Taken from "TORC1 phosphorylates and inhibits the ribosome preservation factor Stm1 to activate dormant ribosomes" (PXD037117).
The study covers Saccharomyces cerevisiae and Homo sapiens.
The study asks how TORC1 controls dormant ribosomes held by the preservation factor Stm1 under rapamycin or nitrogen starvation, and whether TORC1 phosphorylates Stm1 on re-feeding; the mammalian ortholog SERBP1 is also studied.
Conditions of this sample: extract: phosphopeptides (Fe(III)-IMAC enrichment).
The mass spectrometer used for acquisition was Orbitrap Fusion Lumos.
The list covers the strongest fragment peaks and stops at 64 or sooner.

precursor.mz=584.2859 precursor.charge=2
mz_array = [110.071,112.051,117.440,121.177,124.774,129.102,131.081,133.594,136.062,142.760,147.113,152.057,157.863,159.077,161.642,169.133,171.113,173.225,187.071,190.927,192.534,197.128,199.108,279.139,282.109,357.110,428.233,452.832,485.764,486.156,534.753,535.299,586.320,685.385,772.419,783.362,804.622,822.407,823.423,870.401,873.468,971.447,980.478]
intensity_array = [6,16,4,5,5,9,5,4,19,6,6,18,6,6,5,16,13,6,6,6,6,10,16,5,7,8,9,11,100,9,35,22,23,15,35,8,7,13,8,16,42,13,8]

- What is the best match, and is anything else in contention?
  1. VPTSVLS[Phospho]GAEK: 99%

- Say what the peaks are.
  y1 = 147.113, y7 = 783.362, y8 = 870.401, y9 = 971.447, y10(2+) = 534.753, b2 = 197.128, y1-H2O = 129.102, y6-H3PO4 = 586.320, y7-H3PO4 = 685.385, y8-H3PO4 = 772.419, y9-H3PO4 = 873.468, y10-H3PO4(2+) = 485.764, a2 = 169.133, precursor-H3PO4(2+) = 535.299, internal PT-CO = 171.113, internal PT = 199.108